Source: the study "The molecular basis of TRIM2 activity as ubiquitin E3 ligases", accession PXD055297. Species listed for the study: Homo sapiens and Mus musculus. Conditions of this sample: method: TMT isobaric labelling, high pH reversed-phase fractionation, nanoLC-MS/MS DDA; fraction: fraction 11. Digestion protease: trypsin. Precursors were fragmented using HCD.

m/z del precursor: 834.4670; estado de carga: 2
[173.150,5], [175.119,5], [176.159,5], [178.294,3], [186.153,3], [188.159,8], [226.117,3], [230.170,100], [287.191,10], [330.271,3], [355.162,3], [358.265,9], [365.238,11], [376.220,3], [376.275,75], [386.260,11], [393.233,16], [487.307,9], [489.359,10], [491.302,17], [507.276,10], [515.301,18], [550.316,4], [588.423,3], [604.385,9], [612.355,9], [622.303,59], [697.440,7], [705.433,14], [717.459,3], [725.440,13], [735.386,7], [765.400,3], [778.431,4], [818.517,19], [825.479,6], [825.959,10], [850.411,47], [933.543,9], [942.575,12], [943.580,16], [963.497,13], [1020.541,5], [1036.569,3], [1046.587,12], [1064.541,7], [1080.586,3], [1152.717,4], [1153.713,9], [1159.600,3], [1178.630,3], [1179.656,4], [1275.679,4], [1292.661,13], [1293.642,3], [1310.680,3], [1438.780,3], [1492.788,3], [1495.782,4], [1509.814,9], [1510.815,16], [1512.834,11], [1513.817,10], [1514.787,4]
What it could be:
- (+229.16)-YNDIDLTIDK(+229.16) - almost certain, 99%
Monoisotopic mass: 1666.9183 Da
Precursor mass error: +0.7 ppm
Matched intensity: 62%
Cleavages seen: 9 of 9
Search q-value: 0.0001
Observed mass: 1666.919 Da
Assigned peaks:
376.275,y(1)
491.302,y(2)
604.385,y(3)
705.433,y(4)
818.517,y(5)
933.543,y(6)
393.233,b(1)
507.276,b(2)
622.303,b(3)
735.386,b(4)
850.411,b(5)
963.497,b(6)
1064.541,b(7)
1292.661,b(9)
358.265,y(1)-H2O
515.301,y(7)-NH3 2+
365.238,a(1)
825.959,prec-NH3 2+
230.170,intact tag